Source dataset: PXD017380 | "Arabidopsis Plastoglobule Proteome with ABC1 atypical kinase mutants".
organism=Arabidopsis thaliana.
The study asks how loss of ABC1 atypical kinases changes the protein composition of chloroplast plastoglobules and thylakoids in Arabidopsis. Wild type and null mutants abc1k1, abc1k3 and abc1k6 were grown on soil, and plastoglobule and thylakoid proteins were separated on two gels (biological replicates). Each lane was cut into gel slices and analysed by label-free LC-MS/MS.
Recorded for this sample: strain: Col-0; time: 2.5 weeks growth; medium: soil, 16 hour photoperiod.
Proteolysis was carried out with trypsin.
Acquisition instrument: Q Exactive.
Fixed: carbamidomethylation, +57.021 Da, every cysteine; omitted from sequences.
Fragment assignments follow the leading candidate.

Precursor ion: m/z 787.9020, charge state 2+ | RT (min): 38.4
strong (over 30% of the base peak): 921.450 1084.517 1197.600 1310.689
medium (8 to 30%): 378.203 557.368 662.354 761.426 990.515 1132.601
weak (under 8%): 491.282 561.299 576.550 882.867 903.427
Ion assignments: 561.30 (y5); 662.35 (y6 +T); 761.43 (y7 +V); 921.45 (y8 +C); 1084.52 (y9 +Y); 1197.60 (y10 +L); 1310.69 (y11 +L); 378.20 (b3 +TYL); 491.28 (b4 +L); 903.43 (y8-H2O)
Ranking:
1. TYLLYCVTGEVTR, 0.99
Elemental formula: C70H111N17O22S
Calculated mass: 1573.7810 Da
Share of listed intensity explained: 86%
Backbone bonds with an ion: 7 of 12
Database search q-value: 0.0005